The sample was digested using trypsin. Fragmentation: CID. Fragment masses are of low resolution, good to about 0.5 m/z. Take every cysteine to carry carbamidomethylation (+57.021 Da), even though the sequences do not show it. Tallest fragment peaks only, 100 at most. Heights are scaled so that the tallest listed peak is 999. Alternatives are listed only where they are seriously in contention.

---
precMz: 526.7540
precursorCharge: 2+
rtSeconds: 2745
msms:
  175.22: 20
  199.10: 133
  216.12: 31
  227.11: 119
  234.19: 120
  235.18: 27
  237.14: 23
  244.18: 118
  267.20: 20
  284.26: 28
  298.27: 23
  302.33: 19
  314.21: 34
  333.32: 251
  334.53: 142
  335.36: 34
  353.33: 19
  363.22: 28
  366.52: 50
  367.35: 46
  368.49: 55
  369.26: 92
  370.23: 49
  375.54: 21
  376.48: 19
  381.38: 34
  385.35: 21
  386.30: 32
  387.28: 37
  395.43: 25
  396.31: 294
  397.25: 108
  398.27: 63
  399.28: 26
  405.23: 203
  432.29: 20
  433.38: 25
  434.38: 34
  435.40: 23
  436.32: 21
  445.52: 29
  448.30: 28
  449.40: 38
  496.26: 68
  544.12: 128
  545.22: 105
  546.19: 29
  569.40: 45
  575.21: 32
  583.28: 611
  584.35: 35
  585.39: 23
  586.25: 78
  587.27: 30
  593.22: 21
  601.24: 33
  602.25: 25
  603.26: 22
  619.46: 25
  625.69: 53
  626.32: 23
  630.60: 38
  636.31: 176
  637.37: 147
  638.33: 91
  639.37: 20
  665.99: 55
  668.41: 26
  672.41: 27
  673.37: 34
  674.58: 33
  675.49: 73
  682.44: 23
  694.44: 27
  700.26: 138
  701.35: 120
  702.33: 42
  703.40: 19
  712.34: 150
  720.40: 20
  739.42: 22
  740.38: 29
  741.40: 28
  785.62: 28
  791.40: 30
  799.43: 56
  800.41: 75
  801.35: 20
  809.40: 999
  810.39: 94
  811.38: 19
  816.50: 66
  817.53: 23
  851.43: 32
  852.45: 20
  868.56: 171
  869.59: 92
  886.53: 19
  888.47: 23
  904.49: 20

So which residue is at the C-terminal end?
Residue: arginine (R).

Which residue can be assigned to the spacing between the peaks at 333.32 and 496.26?
The two peaks differ by 162.94; this matches tyrosine (Y), residue mass 163.06.

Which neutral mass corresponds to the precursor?
The neutral mass is 1051.493 Da, from (m/z − 1.00728) × 2.

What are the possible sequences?
SGVPESYASR (prob. 99%)

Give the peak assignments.
ion	m/z
y1	175.22
a3	216.12
b3-NH3	227.11
b3	244.18
y3	333.32
y7++	405.23
y4	496.26
y5	583.28
y5 M+1	584.35
y6	712.34
b7	720.40
y7	809.40
y7 M+1	810.39

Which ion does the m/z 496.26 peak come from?
m/z 496.26 is labelled y4, which refers to the last 4 residues (YASR), charge 1+.